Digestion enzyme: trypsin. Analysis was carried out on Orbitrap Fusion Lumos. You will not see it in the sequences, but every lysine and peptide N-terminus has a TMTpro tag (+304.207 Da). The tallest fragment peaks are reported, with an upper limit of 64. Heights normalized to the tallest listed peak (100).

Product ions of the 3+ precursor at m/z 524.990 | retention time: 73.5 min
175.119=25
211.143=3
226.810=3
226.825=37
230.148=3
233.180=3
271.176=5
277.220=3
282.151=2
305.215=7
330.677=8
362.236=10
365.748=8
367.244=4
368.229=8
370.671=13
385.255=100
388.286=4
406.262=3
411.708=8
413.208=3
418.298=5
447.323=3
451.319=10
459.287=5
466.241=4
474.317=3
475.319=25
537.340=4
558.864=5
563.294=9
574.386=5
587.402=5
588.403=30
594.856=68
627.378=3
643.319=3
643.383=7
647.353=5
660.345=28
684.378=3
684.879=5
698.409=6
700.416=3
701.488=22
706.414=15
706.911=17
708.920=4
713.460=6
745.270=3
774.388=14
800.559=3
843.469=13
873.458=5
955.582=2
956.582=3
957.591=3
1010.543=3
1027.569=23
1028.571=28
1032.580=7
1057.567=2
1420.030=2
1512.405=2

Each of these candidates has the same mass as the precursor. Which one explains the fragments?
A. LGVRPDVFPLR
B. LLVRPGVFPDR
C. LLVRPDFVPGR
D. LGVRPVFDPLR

Candidate D.

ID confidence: 99%
Annotation: 175.119 [y1]; 385.255 [y3]; 647.353 [y5]; 843.469 [y7]; 418.298 [b1]; 475.319 [b2]; 574.386 [b3]; 365.748 [b4²⁺]; 537.340 [b7²⁺]; 594.856 [b8²⁺]; 643.383 [b9²⁺]; 271.176 [y2-NH3]; 367.244 [y3-H2O]; 368.229 [y3-NH3]; 713.460 [b4-NH3]; 447.323 [a2]; 211.143 [PL internal]; 305.215 [tag ion]
Probable second peptide in the scan: GLIIVNPPYGAR, charge 3, m/z 525.32; its peaks: 466.241 [y4]; 563.294 [y5]; 588.403 [b3]; 660.345 [y6]; 701.488 [b4]; 774.388 [y7]; 800.559 [b5]; 873.458 [y8]